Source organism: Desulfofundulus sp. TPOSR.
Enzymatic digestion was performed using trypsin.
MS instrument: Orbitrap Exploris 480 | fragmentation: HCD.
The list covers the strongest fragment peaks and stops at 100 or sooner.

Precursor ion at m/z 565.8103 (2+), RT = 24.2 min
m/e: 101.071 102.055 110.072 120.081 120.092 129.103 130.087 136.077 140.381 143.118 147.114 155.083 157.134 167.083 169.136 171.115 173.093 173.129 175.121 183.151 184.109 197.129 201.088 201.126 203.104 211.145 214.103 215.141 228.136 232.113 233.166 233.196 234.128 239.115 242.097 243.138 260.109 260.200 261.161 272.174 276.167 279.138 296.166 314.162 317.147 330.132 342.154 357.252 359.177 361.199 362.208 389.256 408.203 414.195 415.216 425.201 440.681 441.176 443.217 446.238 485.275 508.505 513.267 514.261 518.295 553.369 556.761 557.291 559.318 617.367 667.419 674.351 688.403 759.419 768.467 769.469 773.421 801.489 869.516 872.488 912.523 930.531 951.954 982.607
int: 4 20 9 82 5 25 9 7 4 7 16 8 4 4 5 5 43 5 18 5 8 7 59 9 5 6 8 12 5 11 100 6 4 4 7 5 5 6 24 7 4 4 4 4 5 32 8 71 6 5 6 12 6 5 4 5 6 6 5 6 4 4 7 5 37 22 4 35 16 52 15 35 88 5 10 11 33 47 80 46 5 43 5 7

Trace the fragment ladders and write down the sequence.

Since the precursor at m/z 565.8103 has charge 2+, its neutral mass is 1129.606 Da.

Series: y; read from: C-terminus; start: water plus a proton (19.018):
y1 175.121: +156.103 = R
y2 276.167: +101.046 = T
y3 389.256: +113.089 = L/I
y4 518.295: +129.039 = E
y5 617.367: +99.072 = V
y6 688.403: +71.036 = A
y7 801.489: +113.086 = L/I
y8 930.531: +129.042 = E
Final y -> MH+: 200.08 = perhaps A + E (order unknown)

b series, N-terminal residue first, counted from a proton (1.007):
b2 201.088: +200.081 = perhaps A + E, or C + P (order unknown)
b3 330.132: +129.044 = E
b4 443.217: +113.085 = L/I

From these steps alone: [200.081 Da]ELAVELTR. I and L are not distinguished.

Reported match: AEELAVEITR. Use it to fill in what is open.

AE accounts for the 200.081 gap (calc. 200.080).
Peptide mass: 1129.598 Da (calculated).

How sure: 0.99
Identified fragments: 102.055 = immonium E, 173.093 = a2, 175.121 = y1, 201.088 = b2, 276.167 = y2, 330.132 = b3, 389.256 = y3, 425.201 = b4-H2O, 443.217 = b4, 518.295 = y4, 557.291 = precursor-NH3++, 617.367 = y5, 688.403 = y6, 801.489 = y7, 912.523 = y8-H2O, 930.531 = y8